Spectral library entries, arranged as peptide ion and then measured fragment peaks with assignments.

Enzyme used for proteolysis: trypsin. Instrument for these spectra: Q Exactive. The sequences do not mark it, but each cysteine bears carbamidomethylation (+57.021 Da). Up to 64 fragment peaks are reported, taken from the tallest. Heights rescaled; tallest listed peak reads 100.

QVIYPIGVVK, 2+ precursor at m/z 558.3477
101.072/7 <a1>
107.583/4
119.049/6
120.081/7
129.103/29 <y1-H2O>
130.086/20 <y1-NH3>
135.932/3
136.076/100 <imm. Y>
138.092/14
147.113/35 <y1>
155.118/17
157.097/5 <internal GV>
182.129/69
183.113/74
183.149/31 <internal PI-CO>
200.140/85 <a2>
210.124/39 <b2-H2O>
211.108/5 <b2-NH3>
211.145/24 <internal PI>
228.135/23 <b2>
246.181/23 <y2>
249.160/18
268.166/42 <internal PIG>
323.209/10 <b3-H2O>
324.189/6 <b3-NH3>
339.239/46
345.248/6 <y3>
367.235/61 <internal PIGV>
402.273/41 <y4>
402.921/6
443.354/9
466.299/8
486.272/19 <b4-H2O>
502.302/14
515.357/7 <y5>
530.302/9
612.409/98 <y6>
753.427/13 <b7-H2O>
775.469/29 <y7>
888.549/8 <y8>
889.573/9
Probability correct: 0.99